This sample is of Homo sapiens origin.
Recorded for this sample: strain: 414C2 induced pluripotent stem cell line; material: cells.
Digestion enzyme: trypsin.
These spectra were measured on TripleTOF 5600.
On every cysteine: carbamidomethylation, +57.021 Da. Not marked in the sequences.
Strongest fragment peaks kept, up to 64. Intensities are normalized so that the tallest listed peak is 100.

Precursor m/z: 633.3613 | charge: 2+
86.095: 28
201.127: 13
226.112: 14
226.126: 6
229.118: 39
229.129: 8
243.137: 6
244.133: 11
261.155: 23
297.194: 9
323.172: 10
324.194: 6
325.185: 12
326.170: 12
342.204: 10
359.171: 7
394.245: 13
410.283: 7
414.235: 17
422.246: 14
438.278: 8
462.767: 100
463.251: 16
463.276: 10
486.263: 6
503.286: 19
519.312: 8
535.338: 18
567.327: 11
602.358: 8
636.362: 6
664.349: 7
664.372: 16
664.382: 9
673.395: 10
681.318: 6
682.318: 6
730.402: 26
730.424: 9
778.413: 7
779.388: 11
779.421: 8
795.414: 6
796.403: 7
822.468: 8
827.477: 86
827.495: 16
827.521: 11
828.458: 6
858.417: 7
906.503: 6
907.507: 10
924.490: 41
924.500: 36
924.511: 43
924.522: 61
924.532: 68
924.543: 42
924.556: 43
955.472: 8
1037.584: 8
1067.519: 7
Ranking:
1. IDIPPGAVLENK 99%
Mods: none; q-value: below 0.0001; Source protein: UTP--glucose-1-phosphate uridylyltransferase (UGP2, Q16851); Residues: 486-497; Organism: Homo sapiens
Identified fragments: y2+ 261.155; y4+ 503.286; y5+ 602.358; y6+ 673.395; y7+ 730.402; y8+ 827.477; y8++ 414.235; y9+ 924.511; y9++ 462.767; y10+ 1037.584; y10++ 519.312; b2+ 229.118; b3+ 342.204; b7+ 664.372; y2-NH3+ 244.133; y4-NH3+ 486.263; y9-H2O+ 906.503; y9-NH3+ 907.507; b3-H2O+ 324.194; a2+ 201.127; int. LE 243.137; int. PPGA 323.172; int. DIP 326.170; L/I immonium 86.095